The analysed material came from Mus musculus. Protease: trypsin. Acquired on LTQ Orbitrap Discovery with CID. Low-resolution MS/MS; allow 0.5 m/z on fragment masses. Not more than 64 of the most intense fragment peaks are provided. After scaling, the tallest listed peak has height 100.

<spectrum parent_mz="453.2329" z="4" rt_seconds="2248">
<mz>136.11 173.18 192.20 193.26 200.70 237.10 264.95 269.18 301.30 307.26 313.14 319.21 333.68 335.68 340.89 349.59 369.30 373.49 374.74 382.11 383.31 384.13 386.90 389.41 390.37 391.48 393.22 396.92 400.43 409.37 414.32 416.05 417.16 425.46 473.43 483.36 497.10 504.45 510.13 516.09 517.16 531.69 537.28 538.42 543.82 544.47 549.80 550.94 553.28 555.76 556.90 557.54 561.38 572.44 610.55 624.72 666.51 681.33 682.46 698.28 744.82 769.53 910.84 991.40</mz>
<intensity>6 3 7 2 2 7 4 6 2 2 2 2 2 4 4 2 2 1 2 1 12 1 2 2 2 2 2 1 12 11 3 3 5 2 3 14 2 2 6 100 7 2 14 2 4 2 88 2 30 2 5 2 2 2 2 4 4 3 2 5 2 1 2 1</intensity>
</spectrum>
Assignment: YTGRGYFSLVEHPQR
How sure: 0.99
Close rivals: nothing close
Modified residues: none
Explained intensity: 64%
Backbone bonds with an ion: 7 of 14
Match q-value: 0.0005
Organism: Mus musculus
Ions assigned:
y3 +PQR: 400.43
y3^2+: 200.70
y4 +H: 537.28
y4^2+: 269.18
y5 +E: 666.51
y5^2+: 333.68
y8^2+ +SLV: 483.36
y9^2+ +F: 556.90
y13^3+: 516.09
y14^3+ +T: 549.80
b2 +YT: 264.95
b6: 698.28
b6-NH3: 681.33
a2: 237.10
y6^2+ or y3-NH3: 383.31
y4 iso1: 538.42